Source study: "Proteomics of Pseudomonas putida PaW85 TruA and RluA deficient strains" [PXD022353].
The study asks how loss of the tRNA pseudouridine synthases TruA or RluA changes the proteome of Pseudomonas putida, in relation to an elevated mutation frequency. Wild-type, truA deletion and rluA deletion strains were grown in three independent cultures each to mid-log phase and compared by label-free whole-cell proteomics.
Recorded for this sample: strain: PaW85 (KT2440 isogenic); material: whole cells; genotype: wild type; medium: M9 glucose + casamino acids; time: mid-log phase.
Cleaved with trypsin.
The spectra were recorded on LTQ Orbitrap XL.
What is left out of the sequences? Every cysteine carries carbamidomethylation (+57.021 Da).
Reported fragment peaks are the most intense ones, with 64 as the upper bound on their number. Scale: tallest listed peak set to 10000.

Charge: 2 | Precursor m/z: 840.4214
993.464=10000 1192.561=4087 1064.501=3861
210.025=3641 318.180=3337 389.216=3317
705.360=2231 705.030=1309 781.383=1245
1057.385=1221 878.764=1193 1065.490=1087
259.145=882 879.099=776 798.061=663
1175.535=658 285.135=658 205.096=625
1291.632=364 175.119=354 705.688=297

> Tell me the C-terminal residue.
The residue is arginine (R).

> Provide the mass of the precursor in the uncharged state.
1678.828 Da [(m/z − 1.00728) × 2].

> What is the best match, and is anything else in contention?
{"GFIAVQAPDGSEAYVR": "99%"}

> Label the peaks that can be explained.
- y1, 175.119
- b2, 205.096
- b3, 318.180
- b4, 389.216
- y7, 781.383
- y9, 993.464
- y10, 1064.501
- y11-NH3, 1175.535
- y11, 1192.561
- y12, 1291.632

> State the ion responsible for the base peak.
m/z 993.464 is labelled y9, which refers to the last 9 residues (PDGSEAYVR), charge 1+.

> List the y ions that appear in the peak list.
y1, y7, y9, y10, y11 and y12.

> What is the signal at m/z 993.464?
The annotation at m/z 993.464 is y9, which stands for the last 9 residues (PDGSEAYVR), charge 1+.

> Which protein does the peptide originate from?
Flagellar basal-body rod protein FlgF (flgF, Q88ER7), residues 86 to 101.